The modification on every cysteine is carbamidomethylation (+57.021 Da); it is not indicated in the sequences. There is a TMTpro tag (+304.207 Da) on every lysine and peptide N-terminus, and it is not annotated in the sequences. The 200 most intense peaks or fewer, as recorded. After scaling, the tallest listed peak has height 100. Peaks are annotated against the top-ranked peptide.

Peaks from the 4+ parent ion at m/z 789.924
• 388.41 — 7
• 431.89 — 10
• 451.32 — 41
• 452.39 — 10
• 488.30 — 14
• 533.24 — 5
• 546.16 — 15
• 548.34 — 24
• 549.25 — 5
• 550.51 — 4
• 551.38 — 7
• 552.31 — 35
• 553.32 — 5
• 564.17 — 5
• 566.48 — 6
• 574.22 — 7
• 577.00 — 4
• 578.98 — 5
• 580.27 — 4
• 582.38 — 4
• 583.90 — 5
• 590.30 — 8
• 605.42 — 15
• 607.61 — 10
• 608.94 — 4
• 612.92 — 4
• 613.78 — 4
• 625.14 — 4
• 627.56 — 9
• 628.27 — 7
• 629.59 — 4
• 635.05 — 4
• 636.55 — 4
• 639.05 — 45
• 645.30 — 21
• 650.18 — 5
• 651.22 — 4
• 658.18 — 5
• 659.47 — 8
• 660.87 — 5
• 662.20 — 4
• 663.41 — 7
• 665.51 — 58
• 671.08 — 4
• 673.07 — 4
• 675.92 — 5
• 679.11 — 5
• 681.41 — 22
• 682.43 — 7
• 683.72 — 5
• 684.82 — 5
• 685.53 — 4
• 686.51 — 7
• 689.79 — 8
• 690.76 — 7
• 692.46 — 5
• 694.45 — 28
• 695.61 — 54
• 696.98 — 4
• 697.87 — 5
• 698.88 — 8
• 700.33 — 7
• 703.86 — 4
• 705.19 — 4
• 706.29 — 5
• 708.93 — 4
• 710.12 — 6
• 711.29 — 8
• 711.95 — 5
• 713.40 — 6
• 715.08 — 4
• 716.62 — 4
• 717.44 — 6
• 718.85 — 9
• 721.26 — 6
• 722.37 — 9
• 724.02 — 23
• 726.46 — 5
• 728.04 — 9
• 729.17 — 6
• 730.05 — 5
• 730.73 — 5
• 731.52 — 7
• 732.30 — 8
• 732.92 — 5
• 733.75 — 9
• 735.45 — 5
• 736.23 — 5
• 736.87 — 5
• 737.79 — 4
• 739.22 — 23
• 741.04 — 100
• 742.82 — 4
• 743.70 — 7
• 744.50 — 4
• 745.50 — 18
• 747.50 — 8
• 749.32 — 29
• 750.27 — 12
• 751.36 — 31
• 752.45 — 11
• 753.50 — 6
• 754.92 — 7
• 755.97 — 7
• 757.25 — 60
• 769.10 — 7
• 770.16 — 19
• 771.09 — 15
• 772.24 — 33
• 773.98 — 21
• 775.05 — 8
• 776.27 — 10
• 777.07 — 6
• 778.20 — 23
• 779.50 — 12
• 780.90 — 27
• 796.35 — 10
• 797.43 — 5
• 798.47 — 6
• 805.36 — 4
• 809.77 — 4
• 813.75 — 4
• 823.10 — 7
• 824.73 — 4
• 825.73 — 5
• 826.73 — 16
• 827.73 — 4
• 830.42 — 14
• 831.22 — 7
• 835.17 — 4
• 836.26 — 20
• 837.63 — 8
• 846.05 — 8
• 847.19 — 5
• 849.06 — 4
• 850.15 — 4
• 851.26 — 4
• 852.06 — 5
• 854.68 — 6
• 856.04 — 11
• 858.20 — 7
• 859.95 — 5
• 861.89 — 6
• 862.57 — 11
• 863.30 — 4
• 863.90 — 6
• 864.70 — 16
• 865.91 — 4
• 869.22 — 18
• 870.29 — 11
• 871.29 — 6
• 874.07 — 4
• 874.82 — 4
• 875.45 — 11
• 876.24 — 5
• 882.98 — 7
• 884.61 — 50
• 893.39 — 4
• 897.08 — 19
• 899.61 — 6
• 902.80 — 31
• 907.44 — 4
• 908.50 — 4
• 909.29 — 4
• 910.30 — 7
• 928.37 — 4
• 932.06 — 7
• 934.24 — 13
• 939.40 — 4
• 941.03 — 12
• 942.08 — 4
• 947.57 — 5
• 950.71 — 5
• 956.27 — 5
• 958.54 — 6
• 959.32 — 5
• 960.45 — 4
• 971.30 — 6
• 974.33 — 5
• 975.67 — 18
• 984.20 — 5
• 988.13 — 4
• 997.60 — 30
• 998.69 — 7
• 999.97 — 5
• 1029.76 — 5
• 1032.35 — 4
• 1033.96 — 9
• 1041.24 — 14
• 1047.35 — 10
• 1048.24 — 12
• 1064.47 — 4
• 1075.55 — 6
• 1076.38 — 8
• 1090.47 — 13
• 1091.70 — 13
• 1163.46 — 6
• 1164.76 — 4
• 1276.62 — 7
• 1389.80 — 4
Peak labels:
mz,ion
695.61,b10 2+
884.61,y10 2+
639.05,b9 2+
451.32,y1
552.31,y2
772.24,b12-H2O 2+
997.60,b13 2+
749.32,b4
724.02,b11 2+
681.41,y3
975.67,b6
1041.24,b14 2+
1090.47,b7
750.27,b4 iso1
941.03,y11 2+
856.04,y9 2+
862.57,b5
452.39,y1 iso1
796.35,y4
1033.96,y13 2+
1076.38,y6
682.43,y3 iso1
1163.46,y7
797.43,y4 iso1
553.32,y2 iso1
1389.80,b10
Ranked matches:
1. TTEILLDGEIGDKSS(ph)LDETK 0.75
2. TTEILLDGEIGDKS(ph)SLDETK 0.25
The site of the modification is ambiguous.
Protein: Paralemmin-3 (Palm3, A2TJV2); Residues: 531-550; Protein's organism: Mus musculus

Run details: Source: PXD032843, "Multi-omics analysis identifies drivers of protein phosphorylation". The sample under study is from Mus musculus. Sample details: strain: Collaborative Cross strains (mixed in multiplex); material: kidney; treatment: fasted 6 hours; extract: Fe-NTA phosphopeptide enrichment; multiplexed samples: male and female mice of 58 Collaborative Cross strains plus pooled reference. The peptides result from digestion with Lys-C. Frag. method: CID. MS2 resolution: low (0.5 m/z tolerance).